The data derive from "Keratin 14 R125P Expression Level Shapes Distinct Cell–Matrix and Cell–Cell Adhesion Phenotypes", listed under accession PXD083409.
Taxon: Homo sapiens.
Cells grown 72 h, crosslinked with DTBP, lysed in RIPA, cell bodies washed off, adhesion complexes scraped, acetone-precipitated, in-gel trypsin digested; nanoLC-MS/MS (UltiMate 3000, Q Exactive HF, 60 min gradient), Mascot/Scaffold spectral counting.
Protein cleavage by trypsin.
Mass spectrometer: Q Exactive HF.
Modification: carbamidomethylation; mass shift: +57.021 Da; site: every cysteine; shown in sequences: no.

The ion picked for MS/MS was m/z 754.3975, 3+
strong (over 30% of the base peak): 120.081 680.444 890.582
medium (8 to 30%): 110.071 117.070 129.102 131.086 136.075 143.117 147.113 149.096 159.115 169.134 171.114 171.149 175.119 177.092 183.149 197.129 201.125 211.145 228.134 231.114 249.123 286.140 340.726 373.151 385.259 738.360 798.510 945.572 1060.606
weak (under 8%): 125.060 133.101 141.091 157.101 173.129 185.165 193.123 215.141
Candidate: VQFFSSEGSDTSVPIPVVPLR, very likely
PTMs: none; Calculated mass: 2260.1739 Da; Intensity explained: 51%; Bonds covered: 5 of 20; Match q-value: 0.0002; Organism: Homo sapiens; Observed mass: 2260.171 Da
Ions assigned: 175.119 [y1], 385.259 [y3], 680.444 [y6], 340.726 [y6²⁺], 890.582 [y8], 228.134 [b2], 169.134 [VP-CO internal], 183.149 [PI-CO internal], 197.129 [VP internal], 211.145 [PI internal], 120.081 [immonium F]